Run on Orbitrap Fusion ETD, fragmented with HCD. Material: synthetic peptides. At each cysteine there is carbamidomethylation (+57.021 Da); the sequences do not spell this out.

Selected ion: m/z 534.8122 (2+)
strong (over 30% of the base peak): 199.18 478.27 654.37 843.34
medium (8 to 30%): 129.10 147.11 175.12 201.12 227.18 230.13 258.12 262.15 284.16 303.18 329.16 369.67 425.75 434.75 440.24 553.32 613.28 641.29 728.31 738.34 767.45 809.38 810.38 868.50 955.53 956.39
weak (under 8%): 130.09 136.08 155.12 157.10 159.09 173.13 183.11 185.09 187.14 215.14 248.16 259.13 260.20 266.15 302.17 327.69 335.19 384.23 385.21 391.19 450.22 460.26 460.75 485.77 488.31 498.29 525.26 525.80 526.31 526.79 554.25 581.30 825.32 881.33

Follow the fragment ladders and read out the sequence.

For precursor m/z 534.8122 and charge 2+: neutral mass 1067.610 Da.

The y series goes from the C-terminus, and its starting value is water plus a proton (19.018):
y1 175.12: +156.10 = R
y2 303.18: +128.06 = Q
y3 440.24: +137.06 = H
y4 553.32: +113.08 = L/I
y5 654.37: +101.05 = T
y6 767.45: +113.08 = L/I
y7 868.50: +101.05 = T
y8 955.53: +87.03 = S
Last y ion to whole peptide (MH+): 113.09 = L/I

Series: b; read from: N-terminus; start: a proton (1.007):
b2 201.12: +200.11 = possibly L/I + S, or T + V (order not shown)
b3 302.17: +101.05 = T

The spectrum matches ISTLTLHQR, whose calculated mass is 1067.609 Da. Note that the steps do not separate L from I.

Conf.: almost certain
Assigned peaks:
a2	173.13
y1	175.12
b2-H2O	183.11
b2	201.12
b3-H2O	284.16
b3	302.17
y2	303.18
y5++	327.69
y6++	384.23
y7-H2O++	425.75
y7++	434.75
y3	440.24
y8++	478.27
b5-H2O	498.29
parent-H2O++	525.80
y4	553.32
y5	654.37
y6	767.45
y7	868.50
y8	955.53
Apparently also in the isolation window: LIDDYDSTK/2 at m/z 535.26, with y1 147.11, b2 227.18, y2 248.16, y3 335.19, y4 450.22, y5 613.28, y6 728.31, y7 843.34